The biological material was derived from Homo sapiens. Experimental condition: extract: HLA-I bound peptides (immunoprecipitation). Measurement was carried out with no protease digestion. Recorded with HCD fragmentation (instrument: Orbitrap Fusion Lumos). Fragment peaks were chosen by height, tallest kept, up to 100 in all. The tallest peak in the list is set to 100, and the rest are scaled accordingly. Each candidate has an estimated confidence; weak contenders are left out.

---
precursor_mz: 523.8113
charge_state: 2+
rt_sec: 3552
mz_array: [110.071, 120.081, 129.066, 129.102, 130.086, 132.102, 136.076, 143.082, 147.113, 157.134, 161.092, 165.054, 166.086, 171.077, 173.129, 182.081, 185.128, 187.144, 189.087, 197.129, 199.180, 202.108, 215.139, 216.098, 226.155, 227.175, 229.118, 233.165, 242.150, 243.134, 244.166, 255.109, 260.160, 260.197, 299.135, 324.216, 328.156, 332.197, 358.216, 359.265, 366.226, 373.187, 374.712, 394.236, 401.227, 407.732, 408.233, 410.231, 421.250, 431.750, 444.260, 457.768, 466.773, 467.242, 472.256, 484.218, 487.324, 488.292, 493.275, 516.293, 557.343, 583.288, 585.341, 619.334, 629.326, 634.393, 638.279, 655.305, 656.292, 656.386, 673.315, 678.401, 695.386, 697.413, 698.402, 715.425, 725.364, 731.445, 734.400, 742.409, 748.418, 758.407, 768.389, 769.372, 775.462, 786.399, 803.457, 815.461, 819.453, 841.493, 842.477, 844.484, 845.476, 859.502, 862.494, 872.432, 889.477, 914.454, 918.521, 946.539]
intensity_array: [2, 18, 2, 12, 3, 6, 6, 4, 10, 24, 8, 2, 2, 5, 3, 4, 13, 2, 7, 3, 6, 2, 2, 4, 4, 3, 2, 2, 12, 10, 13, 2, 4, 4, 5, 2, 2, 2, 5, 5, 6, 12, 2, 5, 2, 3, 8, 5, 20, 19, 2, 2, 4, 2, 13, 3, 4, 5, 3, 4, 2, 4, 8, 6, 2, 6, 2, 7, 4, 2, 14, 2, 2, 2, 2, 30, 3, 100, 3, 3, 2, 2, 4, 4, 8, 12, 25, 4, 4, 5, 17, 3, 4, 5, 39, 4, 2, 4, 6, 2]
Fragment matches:
147.11,y1 +K
244.17,y2 +P
715.43,y6
358.22,y6++
862.49,y7 +F
431.75,y7++
488.29,y8++ +I
185.13,b2 +AI
332.20,b3 +F
656.39,b6 +PRA
803.46,b7 +F
129.10,y1-H2O
130.09,y1-NH3
226.16,y2-H2O
444.26,y4-H2O
698.40,y6-NH3
157.13,a2
775.46,a7
401.23,int. FPR
120.08,immonium F
Proposed sequence: AIFPRAFPK
Conf.: confident
PTMs: none
Theoretical neutral mass: 1045.6073 Da
Precursor error: +0.7 ppm
Bonds covered: 6 of 8
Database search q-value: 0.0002
From protein: Adenylate cyclase type 3 (ADCY3, O60266)
Residues: 681-689
Measured neutral mass: 1045.608 Da